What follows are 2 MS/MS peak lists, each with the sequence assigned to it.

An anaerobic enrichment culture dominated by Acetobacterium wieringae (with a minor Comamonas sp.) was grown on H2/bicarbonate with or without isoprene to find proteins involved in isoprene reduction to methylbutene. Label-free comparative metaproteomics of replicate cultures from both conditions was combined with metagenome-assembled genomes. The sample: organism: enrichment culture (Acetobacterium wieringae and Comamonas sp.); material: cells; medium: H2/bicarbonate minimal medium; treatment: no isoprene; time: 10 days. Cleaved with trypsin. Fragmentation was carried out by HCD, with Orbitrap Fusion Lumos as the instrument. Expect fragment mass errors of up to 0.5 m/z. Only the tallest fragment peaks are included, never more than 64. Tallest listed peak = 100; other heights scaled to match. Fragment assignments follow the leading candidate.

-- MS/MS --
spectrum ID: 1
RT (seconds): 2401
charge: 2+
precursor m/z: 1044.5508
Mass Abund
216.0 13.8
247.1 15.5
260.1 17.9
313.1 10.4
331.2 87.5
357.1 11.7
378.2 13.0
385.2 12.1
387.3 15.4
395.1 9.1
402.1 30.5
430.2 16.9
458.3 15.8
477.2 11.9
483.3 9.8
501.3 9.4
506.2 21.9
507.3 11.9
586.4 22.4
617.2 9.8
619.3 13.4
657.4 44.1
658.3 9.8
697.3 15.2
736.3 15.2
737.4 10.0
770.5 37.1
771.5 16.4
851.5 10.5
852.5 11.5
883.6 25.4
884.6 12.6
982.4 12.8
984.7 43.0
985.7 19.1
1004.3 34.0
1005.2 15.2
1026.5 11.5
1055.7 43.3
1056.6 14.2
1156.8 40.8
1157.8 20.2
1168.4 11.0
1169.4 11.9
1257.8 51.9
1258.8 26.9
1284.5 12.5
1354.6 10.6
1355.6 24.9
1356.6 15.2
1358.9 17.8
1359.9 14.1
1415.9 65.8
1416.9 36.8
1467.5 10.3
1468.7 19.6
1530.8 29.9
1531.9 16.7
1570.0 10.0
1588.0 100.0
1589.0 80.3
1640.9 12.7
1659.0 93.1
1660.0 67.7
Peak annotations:
- 216.0: b2
- 313.1: b3-H2O
- 331.2: b3
- 387.3: y3
- 402.1: a4
- 430.2: b4
- 458.3: y4
- 483.3: b5-H2O
- 501.3: b5
- 586.4: y5
- 657.4: y6
- 658.3: y6 13C
- 770.5: y7
- 771.5: y7 13C
- 883.6: y8
- 884.6: y8 13C
- 984.7: y9
- 985.7: y9 13C
- 1055.7: y10
- 1056.6: y10 13C
- 1156.8: y11
- 1157.8: y11 13C
- 1257.8: y12
- 1258.8: y12 13C
- 1358.9: y13
- 1359.9: y13 13C
- 1415.9: y14
- 1416.9: y14 13C
- 1530.8: y15
- 1531.9: y15 13C
- 1570.0: y16-H2O
- 1588.0: y16
- 1589.0: y16 13C
- 1659.0: y17
- 1660.0: y17 13C
Suggested sequence: TNDVAGDGTTTATLLAQAIVR
Confidence: almost certain
Other candidates: none found

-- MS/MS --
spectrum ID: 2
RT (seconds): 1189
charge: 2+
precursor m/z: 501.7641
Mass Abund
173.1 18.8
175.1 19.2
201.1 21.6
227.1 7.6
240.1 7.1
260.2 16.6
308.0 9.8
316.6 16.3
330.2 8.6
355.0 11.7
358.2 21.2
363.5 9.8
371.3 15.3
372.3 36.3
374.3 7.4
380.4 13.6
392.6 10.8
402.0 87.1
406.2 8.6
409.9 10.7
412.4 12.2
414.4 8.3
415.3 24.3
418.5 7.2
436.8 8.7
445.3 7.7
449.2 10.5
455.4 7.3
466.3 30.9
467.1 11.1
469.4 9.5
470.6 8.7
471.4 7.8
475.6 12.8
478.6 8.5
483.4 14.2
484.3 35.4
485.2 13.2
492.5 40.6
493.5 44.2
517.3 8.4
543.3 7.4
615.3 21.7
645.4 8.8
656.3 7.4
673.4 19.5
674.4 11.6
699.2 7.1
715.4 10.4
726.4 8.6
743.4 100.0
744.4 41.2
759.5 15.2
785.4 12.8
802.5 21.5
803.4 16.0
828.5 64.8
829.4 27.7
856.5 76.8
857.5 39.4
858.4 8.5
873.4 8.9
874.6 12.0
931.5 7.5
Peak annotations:
- 173.1: a2
- 201.1: b2
- 260.2: y2
- 330.2: b3
- 372.3: b6^2+
- 402.0: y6^2+
- 466.3: y7^2+
- 492.5: precursor-H2O^2+
- 517.3: y4
- 615.3: b5
- 656.3: y5-NH3
- 673.4: y5
- 715.4: a6
- 726.4: b6-NH3
- 743.4: b6
- 744.4: b6 13C
- 785.4: y6-NH3
- 802.5: y6
- 856.5: b7
- 857.5: b7 13C
- 931.5: y7
Suggested sequence: AEEREQIK
Confidence: highly likely
Other candidates: none found